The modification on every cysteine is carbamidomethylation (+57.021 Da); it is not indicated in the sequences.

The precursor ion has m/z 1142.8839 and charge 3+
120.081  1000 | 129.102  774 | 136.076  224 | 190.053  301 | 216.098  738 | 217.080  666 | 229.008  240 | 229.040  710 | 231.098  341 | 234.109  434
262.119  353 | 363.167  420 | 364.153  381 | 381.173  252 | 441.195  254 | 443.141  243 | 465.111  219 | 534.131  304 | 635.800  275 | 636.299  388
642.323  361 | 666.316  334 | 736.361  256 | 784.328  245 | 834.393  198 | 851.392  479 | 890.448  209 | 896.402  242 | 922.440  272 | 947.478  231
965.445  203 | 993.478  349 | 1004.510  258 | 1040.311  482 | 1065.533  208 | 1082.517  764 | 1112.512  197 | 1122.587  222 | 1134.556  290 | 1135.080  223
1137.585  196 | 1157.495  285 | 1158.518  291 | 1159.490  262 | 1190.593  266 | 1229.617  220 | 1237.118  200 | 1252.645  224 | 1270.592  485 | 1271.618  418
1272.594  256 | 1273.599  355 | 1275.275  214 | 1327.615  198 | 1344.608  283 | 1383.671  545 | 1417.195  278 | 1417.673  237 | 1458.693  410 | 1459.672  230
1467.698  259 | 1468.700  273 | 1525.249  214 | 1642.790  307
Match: KSTSQGFCFNILCVGETGIGKSTLMDTLFNT (probable, 90%)
Mods: only the fixed ones
Precursor mass error: -0.2 ppm
Bond coverage: 10 of 30
Protein: Septin-11 (SEPTIN11, Q9NVA2)
Position in protein: 34-64
Observed mass: 3425.630 Da
Identified fragments:
234.109 y2
381.173 y3
736.361 b7
896.402 b8
1157.495 b10
1270.592 b11
635.800 b11^2
1383.671 b12
1642.790 b14
965.445 b17^2
1237.118 b23^2
216.098 y2-18
217.080 y2-17
363.167 y3-18
364.153 y3-17
1252.645 y11-18
1134.556 b21-17^2
1458.693 b27-17^2
120.081 imm F
636.299 b11^2 13C

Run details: This one is from Homo sapiens. Recorded for this sample: material: frontal cortex; clinical group: Alzheimer's disease. Protease used: Lys-N. The mass spectrometer used was Orbitrap Eclipse, with HCD as the fragmentation method.